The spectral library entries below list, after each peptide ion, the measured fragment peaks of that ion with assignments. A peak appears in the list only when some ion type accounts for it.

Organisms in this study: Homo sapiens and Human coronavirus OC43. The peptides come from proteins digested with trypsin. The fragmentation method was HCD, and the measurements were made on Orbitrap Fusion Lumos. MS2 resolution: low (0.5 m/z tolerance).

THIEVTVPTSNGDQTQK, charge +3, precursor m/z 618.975
239.18 : 36 <b2>
352.27 : 28 <b3>
376.45 : 22 <y3>
481.25 : 31 <b4>
504.22 : 16 <y4>
538.50 : 100 <y10²⁺>
580.46 : 36 <b5>
663.41 : 88 <b6-H2O>
664.38 : 32 <b6-H2O 13C>
676.36 : 23 <y6>
681.31 : 41 <b6>
682.34 : 23 <b6 13C>
762.43 : 41 <b7-H2O>
780.37 : 24 <b7>
790.49 : 40 <y7>
978.47 : 34 <y9 or b9>
1075.50 : 36 <y10>
1076.61 : 27 <y10 13C>
Conf.: 99%

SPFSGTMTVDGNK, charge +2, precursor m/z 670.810
120.12 : 66 <F immonium>
147.30 : 56 <y1>
157.17 : 35 <a2>
185.17 : 51 <b2>
318.25 : 25 <y3>
332.25 : 26 <b3>
419.31 : 26 <b4>
532.27 : 19 <y5>
627.46 : 33 <y12²⁺>
662.03 : 73 <precursor-H2O²⁺>
922.39 : 54 <y9>
992.43 : 29 <y10-NH3>
1009.51 : 100 <y10>
1010.61 : 38 <y10 13C>
1156.59 : 48 <y11>
1194.59 : 23 <b12>
Conf.: 99%

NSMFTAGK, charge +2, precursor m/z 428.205
104.10 : 21 <M immonium>
120.15 : 23 <F immonium>
129.14 : 39 <y1-H2O>
147.14 : 24 <y1>
174.15 : 39 <a2>
184.14 : 15 <b2-H2O>
186.23 : 21 <y2-H2O>
202.23 : 25 <b2>
204.23 : 45 <y2>
275.25 : 55 <y3>
376.27 : 90 <y4>
505.30 : 16 <y5-H2O>
523.34 : 100 <y5>
524.42 : 13 <y5 13C>
654.29 : 34 <y6>
Conf.: 99%

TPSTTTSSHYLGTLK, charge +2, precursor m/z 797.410
147.21 : 38 <y1>
171.11 : 100 <a2>
199.21 : 83 <b2>
260.18 : 34 <y2>
268.22 : 50 <b3-H2O>
286.11 : 35 <b3>
369.30 : 41 <b4-H2O>
387.24 : 34 <b4>
418.40 : 73 <y4>
470.18 : 44 <b5-H2O>
531.40 : 28 <y5>
532.43 : 48 <b10²⁺>
655.32 : 56 <y12²⁺>
689.60 : 38 <y13-H2O²⁺>
694.46 : 37 <y6>
698.79 : 76 <y13²⁺>
1005.52 : 36 <y9>
1106.46 : 48 <y10>
1207.63 : 33 <y11>
Conf.: 99%

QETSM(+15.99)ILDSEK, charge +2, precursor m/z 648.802
129.11 : 11 <y1-H2O>
147.18 : 15 <y1>
230.17 : 16 <a2>
240.16 : 10 <b2-H2O>
258.19 : 13 <b2>
342.19 : 10 <b3-NH3>
363.23 : 32 <y3>
429.16 : 9 <b4-NH3>
460.42 : 7 <y4-H2O>
478.30 : 28 <y4>
591.36 : 42 <y5>
639.91 : 100 <precursor-H2O²⁺>
704.42 : 32 <y6>
705.44 : 6 <y6 13C>
851.52 : 18 <y7>
852.52 : 6 <y7 13C>
916.55 : 7 <b8-H2O>
938.58 : 14 <y8>
1039.59 : 25 <y9>
Conf.: 99%

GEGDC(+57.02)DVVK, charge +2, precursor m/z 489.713
129.10 : 18 <y1-H2O>
147.16 : 29 <y1>
159.11 : 63 <a2>
187.20 : 36 <b2>
244.18 : 6 <b3>
246.33 : 15 <y2>
345.23 : 7 <y3>
460.30 : 8 <y4>
481.01 : 11 <precursor-H2O²⁺>
519.40 : 8 <b5>
620.49 : 33 <y5>
735.44 : 8 <y6>
792.53 : 100 <y7>
Conf.: 99%